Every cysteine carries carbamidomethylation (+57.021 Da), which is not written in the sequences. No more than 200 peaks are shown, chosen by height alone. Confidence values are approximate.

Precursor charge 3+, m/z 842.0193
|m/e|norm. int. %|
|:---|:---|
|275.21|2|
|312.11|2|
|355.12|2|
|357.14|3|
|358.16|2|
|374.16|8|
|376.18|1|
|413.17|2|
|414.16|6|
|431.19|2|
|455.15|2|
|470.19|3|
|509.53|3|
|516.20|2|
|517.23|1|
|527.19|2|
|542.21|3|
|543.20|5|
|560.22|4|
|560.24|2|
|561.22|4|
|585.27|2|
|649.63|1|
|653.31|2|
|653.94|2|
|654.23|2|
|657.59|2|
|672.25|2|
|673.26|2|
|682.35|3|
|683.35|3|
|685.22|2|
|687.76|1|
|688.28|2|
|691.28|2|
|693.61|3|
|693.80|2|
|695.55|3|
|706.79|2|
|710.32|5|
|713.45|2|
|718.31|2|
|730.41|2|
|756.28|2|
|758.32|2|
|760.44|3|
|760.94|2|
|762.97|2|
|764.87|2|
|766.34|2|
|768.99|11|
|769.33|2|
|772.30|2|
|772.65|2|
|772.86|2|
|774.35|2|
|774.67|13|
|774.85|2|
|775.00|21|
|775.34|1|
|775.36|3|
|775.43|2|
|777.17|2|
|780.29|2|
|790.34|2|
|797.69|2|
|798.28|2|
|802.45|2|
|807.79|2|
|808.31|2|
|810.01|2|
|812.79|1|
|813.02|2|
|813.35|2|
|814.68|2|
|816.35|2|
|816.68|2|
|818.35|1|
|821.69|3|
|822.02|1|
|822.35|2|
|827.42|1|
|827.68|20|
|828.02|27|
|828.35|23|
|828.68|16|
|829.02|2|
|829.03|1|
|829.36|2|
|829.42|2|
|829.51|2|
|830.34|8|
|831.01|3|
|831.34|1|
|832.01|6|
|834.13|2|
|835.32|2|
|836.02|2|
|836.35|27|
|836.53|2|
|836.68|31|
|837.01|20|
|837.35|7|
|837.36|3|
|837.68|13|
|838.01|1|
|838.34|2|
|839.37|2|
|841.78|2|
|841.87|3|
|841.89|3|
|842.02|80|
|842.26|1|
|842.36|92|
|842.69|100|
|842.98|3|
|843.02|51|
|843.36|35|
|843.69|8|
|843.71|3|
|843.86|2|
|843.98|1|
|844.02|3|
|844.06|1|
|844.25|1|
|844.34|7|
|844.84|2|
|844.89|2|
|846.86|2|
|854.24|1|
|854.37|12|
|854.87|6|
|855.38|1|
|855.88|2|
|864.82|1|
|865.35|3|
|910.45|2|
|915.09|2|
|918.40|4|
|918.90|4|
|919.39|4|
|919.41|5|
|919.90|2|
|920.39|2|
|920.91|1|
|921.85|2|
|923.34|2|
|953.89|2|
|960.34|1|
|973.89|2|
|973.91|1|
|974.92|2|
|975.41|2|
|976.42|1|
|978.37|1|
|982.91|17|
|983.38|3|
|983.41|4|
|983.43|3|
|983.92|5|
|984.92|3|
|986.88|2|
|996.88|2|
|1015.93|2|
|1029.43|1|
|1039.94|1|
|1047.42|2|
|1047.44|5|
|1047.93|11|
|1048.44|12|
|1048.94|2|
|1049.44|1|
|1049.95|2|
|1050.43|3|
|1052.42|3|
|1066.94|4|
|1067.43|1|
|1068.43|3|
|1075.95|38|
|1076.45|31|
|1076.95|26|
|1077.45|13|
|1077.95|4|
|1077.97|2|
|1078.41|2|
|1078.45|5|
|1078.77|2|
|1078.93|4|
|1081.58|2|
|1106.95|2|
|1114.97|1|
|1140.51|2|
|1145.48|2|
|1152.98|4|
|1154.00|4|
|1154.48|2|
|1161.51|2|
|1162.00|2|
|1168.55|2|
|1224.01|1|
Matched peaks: b3-NH3 (357.14) | b3 (374.16) | int. LDF (376.18) | b4-H2O (413.17) | b4-NH3 (414.16) | b4 (431.19) | b5-H2O (542.21) | b5-NH3 (543.20) | b5 (560.24) | b6-NH3 (672.25) | y6 (682.35) | y12++ (710.32) | y13++ (774.35) | y19+++ (774.67) | y13++ isotope (774.85) | y19+++ isotope (775.00) | y19+++ 2nd isotope (775.34) | y13++ 2nd isotope (775.36) | b13++ (807.79) | precursor-H2O+++ (836.02) | precursor-NH3+++ (836.35) | precursor-NH3+++ isotope (836.68) | precursor-NH3+++ 2nd isotope (837.01) | precursor-NH3+++ 3rd isotope (837.35) | precursor+++ (842.02) | precursor+++ isotope (842.36) | precursor+++ 2nd isotope (842.69) | precursor+++ 3rd isotope (843.02) | y14++ (854.37) | y14++ isotope (854.87) | y14++ 2nd isotope (855.38) | y14++ 3rd isotope (855.88) | y8 (910.45) | y15++ (918.40) | y15++ isotope (918.90) | b15++ (921.85) | b8-NH3 (960.34) | y16-H2O++ (973.91) | y16++ (982.91) | y16++ isotope (983.41) | y16++ 2nd isotope (983.92) | b16-NH3++ (986.88) | y17++ (1047.44) | y18-H2O++ (1066.94) | y18++ (1075.95) | y18++ isotope (1076.45) | y18++ 2nd isotope (1076.95) | y18++ 3rd isotope (1077.45) | b19-H2O++ (1114.97) | y19-NH3++ (1152.98) | y19++ (1161.51)
Peptide: SDK(carb)GEEQCQDHQELDFISGMK - tentative; else (carb)-SDKGEEQCQDHQELDFISGMK - speculative
Localization is not certain.
Neutral mass: 2523.036 Da

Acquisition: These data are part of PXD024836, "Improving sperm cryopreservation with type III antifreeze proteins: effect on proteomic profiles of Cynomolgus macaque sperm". Recorded for this sample: organism: Macaca fascicularis; material: sperm. Protein cleavage by trypsin. MS instrument: timsTOF Pro.